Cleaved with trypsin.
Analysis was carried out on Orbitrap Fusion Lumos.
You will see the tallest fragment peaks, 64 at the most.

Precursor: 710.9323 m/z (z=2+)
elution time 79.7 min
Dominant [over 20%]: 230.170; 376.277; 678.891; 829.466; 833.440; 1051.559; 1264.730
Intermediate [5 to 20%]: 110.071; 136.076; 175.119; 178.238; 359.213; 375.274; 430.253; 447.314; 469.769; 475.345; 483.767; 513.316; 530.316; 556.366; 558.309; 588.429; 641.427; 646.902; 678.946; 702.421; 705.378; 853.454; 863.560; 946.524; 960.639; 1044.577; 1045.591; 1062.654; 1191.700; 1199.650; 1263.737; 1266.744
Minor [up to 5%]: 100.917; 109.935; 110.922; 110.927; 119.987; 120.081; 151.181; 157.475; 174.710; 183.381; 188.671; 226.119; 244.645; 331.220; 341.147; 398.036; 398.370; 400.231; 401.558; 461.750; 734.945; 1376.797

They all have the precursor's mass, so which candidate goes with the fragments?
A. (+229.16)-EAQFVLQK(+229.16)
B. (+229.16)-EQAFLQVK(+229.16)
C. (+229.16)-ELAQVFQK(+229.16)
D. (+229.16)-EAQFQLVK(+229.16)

Select D ((+229.16)-EAQFQLVK(+229.16)). Matching the b and y ions to the spectrum gives 8 for A, 9 for B, 4 for C and 12 for D.

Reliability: 99%
Peak identities: immonium F at 120.081 | tag ion at 230.170 | a1 at 331.220 | b1 at 359.213 | y1 at 376.277 | b2 at 430.253 | y2 at 475.345 | a3 at 530.316 | b3 at 558.309 | y3 at 588.429 | prec-NH3^2 at 702.421 | b4 at 705.378 | b5 at 833.440 | y5 at 863.560 | b6 at 946.524 | b7 at 1045.591 | y7 at 1062.654
Probable co-eluting peptide: (+229.16)-NLVTGDHIPTPQDLPQR, charge 3, m/z 710.72; its peaks: y1 at 175.119 | y3 at 400.231 | y4 at 513.316 | b3 at 556.366 | b6 at 829.466 | y7 at 853.454 | y9 at 1051.559